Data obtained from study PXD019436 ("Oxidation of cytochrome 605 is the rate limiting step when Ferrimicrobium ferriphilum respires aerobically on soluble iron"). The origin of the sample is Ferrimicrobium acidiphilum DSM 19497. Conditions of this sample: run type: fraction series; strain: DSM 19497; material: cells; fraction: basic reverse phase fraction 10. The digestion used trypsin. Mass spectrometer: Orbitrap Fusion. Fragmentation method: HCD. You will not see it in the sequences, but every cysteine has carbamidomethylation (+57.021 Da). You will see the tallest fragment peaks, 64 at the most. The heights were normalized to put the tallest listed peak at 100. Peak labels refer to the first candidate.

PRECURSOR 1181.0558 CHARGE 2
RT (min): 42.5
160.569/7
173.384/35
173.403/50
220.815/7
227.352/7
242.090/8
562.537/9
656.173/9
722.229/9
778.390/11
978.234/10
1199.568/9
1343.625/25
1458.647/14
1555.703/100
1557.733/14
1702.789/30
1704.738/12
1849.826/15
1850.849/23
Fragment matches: 1199.568 = y10 | 1343.625 = y12 | 1458.647 = y13 | 1555.703 = y14 | 1702.789 = y15 | 1849.826 = y16
Putative peptide: LPDSVFFPDGSLNYAEEAYAR (90%)
Modifications: none | Elemental formula: C108H153N25O35 | Share of listed intensity explained: 48% | Bonds covered: 6 of 20 | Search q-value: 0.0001 | Protein match: Acetyl-coenzyme A synthetase (acsA3, A0A0D8FSF9) | Residues: 75-95 | Observed mass: 2360.097 Da | Order not shown by the fragments: L1-V5, G10-S11, L12-R21